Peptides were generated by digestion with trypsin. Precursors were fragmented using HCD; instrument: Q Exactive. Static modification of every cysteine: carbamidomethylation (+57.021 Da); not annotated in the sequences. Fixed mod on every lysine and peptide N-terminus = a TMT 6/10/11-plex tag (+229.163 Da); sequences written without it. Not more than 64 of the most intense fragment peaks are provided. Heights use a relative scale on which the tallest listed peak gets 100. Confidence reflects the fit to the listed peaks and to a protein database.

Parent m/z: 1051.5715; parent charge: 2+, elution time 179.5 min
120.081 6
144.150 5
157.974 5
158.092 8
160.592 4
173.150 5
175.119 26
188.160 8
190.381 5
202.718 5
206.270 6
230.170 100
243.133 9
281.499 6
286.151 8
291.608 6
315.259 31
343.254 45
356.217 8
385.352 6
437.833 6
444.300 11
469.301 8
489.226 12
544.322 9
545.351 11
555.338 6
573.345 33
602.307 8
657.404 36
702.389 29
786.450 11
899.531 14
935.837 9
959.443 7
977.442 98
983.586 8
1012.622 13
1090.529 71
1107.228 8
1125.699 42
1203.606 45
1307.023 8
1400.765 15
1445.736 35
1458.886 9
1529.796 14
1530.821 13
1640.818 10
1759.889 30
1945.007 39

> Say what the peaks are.
y1 +R 175.119; y4 +IQQ 544.322; y5 +I 657.404; y6 +E 786.450; y7 +I 899.531; y8 +L 1012.622; y9 +L 1125.699; y11 +CD 1400.765; y12 +E 1529.796; y14 +TE 1759.889; b1 +L 343.254; b2 +T 444.300; b3 +E 573.345; b4 +E 702.389; b6 +CD 977.442; b7 +L 1090.529; b8 +L 1203.606; b10 +IE 1445.736; y1-NH3 158.092; y2-NH3 286.151; y13-H2O 1640.818; b3-H2O 555.338; b6-H2O 959.443; a1 315.259; a3 545.351; internal IE 243.133; internal LIE 356.217; internal LLIE 469.301; intact tag 230.170

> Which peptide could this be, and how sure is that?
1) LTEECDLLIEIIQQR | 99%

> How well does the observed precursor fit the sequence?
By calculation the m/z is 1051.5719, which means an error of -0.4 ppm.